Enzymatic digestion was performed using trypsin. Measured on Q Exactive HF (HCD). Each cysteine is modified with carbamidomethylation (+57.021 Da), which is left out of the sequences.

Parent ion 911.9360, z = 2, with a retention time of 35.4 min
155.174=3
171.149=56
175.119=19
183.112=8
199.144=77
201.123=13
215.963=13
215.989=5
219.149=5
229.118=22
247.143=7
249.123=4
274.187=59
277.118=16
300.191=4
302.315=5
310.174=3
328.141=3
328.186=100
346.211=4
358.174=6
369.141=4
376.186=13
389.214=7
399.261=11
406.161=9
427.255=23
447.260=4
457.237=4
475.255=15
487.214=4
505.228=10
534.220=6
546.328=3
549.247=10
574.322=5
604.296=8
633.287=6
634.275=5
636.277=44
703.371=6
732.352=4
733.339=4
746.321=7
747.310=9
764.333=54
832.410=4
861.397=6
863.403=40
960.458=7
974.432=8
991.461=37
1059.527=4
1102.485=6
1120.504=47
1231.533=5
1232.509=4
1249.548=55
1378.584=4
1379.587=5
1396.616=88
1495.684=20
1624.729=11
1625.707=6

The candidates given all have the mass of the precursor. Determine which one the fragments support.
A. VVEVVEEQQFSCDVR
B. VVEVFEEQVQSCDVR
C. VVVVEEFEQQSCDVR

VVEVFEEQVQSCDVR, candidate B.

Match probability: 0.99
Peaks accounted for: 175.119 -> y1, 274.187 -> y2, 389.214 -> y3, 549.247 -> y4, 636.277 -> y5, 764.333 -> y6, 863.403 -> y7, 991.461 -> y8, 1120.504 -> y9, 1249.548 -> y10, 1396.616 -> y11, 1495.684 -> y12, 1624.729 -> y13, 199.144 -> b2, 328.186 -> b3, 427.255 -> b4, 574.322 -> b5, 703.371 -> b6, 832.410 -> b7, 960.458 -> b8, 1059.527 -> b9, 746.321 -> y6-H2O, 747.310 -> y6-NH3, 974.432 -> y8-NH3, 1102.485 -> y9-H2O, 1231.533 -> y10-H2O, 1232.509 -> y10-NH3, 1379.587 -> y11-NH3, 310.174 -> b3-H2O, 171.149 -> a2, 300.191 -> a3, 399.261 -> a4, 546.328 -> a5, 201.123 -> int(VE-CO), 219.149 -> int(VF-CO), 229.118 -> int(VE), 247.143 -> int(VF), 249.123 -> int(FE-CO), 277.118 -> int(FE), 358.174 -> int(EVF-H2O), 376.186 -> int(EVF), 406.161 -> int(FEE), 475.255 -> int(VEVF), 505.228 -> int(EVFE), 534.220 -> int(FEEQ)